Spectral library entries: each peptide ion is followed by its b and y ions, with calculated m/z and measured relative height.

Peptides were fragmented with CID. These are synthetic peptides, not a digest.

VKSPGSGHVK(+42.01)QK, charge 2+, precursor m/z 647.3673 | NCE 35
228.171 15 b(2)
275.171 2 y(2)
315.203 23 b(3)
441.743 11 y(8)^2
445.277 17 y(3)
490.270 23 y(9)^2
510.285 3 b(10)^2
533.786 100 y(10)^2
556.309 2 b(6)
597.833 9 y(11)^2
613.330 12 b(7)
681.404 9 y(5)
738.426 2 y(6)
825.458 2 y(7)
849.458 4 b(9)
882.479 6 y(8)
979.532 96 y(9)
1019.563 8 b(10)
1066.564 37 y(10)
1147.622 3 b(11)

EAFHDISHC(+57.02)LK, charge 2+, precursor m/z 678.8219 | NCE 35
420.228 24 y(3)
485.214 12 b(4)
505.248 82 y(8)^2
549.227 35 b(9)^2
557.286 24 y(4)
578.782 71 y(9)^2
600.241 24 b(5)
605.769 35 b(10)^2
614.301 41 y(10)^2
644.318 53 y(5)
713.325 18 b(6)
757.403 59 y(6)
800.357 6 b(7)
872.429 100 y(7)
937.416 12 b(8)
1009.488 29 y(8)
1097.447 6 b(9)
1210.531 12 b(10)

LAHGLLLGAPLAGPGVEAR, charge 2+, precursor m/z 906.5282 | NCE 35
322.187 2 b(3)
375.199 1 y(3)
379.209 3 b(4)
492.293 10 b(5)
605.377 25 b(6)
628.341 6 y(6)
685.363 15 y(7)
717.427 2 y(15)^2
718.461 47 b(7)
719.432 12 b(16)^2
745.938 3 y(16)^2
756.400 8 y(8)
775.482 21 b(8)
814.468 39 y(17)^2
819.472 2 b(18)^2
846.520 79 b(9)
849.986 2 y(18)^2
869.484 2 y(9)
943.572 2 b(10)
966.537 100 y(10)
1037.574 25 y(11)
1056.656 5 b(11)
1094.595 87 y(12)
1127.693 14 b(12)
1184.715 6 b(13)
1207.679 36 y(13)
1320.763 17 y(14)
1433.848 3 y(15)
1437.858 3 b(16)
1490.869 7 y(16)
1566.900 2 b(17)
1637.937 2 b(18)

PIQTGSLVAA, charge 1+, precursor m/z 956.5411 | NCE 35
339.203 18 b(3)
440.250 6 b(4)
497.272 2 b(5)
584.304 5 b(6)
618.346 2 y(7)
697.388 23 b(7)
746.404 7 y(8)
796.456 100 b(8)
867.493 84 b(9)

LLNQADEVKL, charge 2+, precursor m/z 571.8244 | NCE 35
227.175 25 b(2)
260.197 57 y(2)
341.218 12 b(3)
359.265 11 y(3)
401.719 10 y(7)^2
458.740 27 y(8)^2
469.277 8 b(4)
488.308 25 y(4)
506.277 95 b(9)^2
515.282 67 y(9)^2
540.314 27 b(5)
603.335 19 y(5)
655.341 7 b(6)
674.372 21 y(6)
784.384 8 b(7)
802.430 15 y(7)
883.452 70 b(8)
916.473 100 y(8)
1011.547 10 b(9)
1029.557 5 y(9)

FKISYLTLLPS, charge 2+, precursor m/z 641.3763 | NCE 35
203.103 26 y(2)
276.171 2 b(2)
316.187 6 y(3)
389.255 2 b(3)
476.287 3 b(4)
483.787 1 b(8)^2
530.318 5 y(5)
540.329 3 b(9)^2
588.855 8 b(10)^2
752.434 14 b(6)
806.466 2 y(7)
853.482 5 b(7)
966.566 12 b(8)
1006.582 2 y(9)
1079.650 100 b(9)

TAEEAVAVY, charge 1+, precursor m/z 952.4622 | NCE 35
502.214 2 b(5)
601.283 8 b(6)
672.320 29 b(7)
771.388 100 b(8)

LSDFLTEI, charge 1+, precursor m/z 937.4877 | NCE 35
316.150 3 b(3)
362.192 4 y(3)
463.219 13 b(4)
475.276 4 y(4)
576.303 21 b(5)
622.345 3 y(5)
677.350 17 b(6)
737.372 6 y(6)
806.393 100 b(7)
824.404 34 y(7)

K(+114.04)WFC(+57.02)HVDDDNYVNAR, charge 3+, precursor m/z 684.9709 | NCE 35
246.156 3 y(2)
311.669 1 y(5)^2
360.199 20 y(3)
368.690 1 y(6)^2
426.204 1 y(7)^2
429.224 20 b(2)
437.195 13 b(5)^2
459.267 62 y(4)
483.717 2 y(8)^2
486.729 28 b(6)^2
541.231 3 y(9)^2
544.243 31 b(7)^2
576.293 13 b(3)
590.765 6 y(10)^2
601.756 27 b(8)^2
622.331 37 y(5)
659.295 66 y(11)^2
716.291 23 b(10)^2
736.374 35 y(6)
739.310 24 y(12)^2
797.823 33 b(11)^2
812.844 100 y(13)^2
847.357 8 b(12)^2
851.401 21 y(7)
873.382 15 b(5)
904.378 5 b(13)^2
905.884 15 y(14)^2
939.897 2 b(14)^2
966.428 21 y(8)
972.451 3 b(6)
1081.454 41 y(9)
1087.478 3 b(7)
1180.523 8 y(10)
1202.505 1 b(8)
1317.532 3 b(9)